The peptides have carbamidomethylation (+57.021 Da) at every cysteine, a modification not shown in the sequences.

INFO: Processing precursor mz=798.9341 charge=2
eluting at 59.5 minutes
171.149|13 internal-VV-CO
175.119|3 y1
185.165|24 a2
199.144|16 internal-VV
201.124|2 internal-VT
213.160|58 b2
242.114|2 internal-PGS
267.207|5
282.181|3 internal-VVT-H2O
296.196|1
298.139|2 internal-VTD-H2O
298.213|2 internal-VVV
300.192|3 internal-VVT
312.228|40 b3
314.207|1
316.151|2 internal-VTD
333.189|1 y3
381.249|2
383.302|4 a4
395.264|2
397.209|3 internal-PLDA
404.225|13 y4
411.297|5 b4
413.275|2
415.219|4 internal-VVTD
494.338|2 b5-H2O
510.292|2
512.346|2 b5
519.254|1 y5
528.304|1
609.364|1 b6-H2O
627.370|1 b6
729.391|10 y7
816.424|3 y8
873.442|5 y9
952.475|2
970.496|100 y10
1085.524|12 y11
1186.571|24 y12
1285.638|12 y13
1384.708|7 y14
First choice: IVVVTDPGSPLDASAR - 0.99
PTMs: none | Elemental formula: C69H117N19O24 | Calculated monoisotopic mass: 1595.8519 Da | Precursor mass error: +1.1 ppm | Explained intensity: 95% | Measured neutral mass: 1595.854 Da | Residues whose order the peaks leave open: I1-V2, P10-L11, S14-A15

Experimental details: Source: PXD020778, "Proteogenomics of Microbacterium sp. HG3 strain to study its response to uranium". In terms of species, the sample is from Microbacterium sp. Conditions of this sample: strain: HG3. The peptides come from proteins digested with trypsin. The instrument used was Q Exactive HF.